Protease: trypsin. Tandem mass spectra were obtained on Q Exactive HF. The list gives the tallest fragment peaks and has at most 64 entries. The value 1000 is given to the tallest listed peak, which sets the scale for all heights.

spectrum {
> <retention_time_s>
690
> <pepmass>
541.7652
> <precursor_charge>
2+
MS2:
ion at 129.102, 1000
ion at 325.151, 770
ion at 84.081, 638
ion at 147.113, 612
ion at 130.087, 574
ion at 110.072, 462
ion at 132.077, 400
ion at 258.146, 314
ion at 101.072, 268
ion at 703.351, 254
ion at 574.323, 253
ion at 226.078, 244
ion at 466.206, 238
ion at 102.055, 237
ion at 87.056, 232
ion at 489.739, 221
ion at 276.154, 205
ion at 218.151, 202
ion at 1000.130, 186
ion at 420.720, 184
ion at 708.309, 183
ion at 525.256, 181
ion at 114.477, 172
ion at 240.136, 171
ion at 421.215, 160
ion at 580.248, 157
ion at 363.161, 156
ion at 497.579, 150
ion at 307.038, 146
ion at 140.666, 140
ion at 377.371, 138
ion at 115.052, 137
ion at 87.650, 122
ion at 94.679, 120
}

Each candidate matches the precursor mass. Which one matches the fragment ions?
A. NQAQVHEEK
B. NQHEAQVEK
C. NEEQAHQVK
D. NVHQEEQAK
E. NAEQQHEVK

(B)
Ion matches (b and y): 3 for A, 7 for B, 1 for C, 2 for D and 2 for E.

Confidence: 99%
Fragment matches: y1 at 147.11; y2 at 276.15; y5 at 574.32; y6 at 703.35; y7++ at 420.72; b5 at 580.25; b6 at 708.31; y1-H2O at 129.10; y1-NH3 at 130.09; y2-H2O at 258.15; b2-NH3 at 226.08; a1 at 87.06; int(QHEA) at 466.21; immonium K-NH3 at 84.08; immonium Q at 101.07; immonium E at 102.06; immonium H at 110.07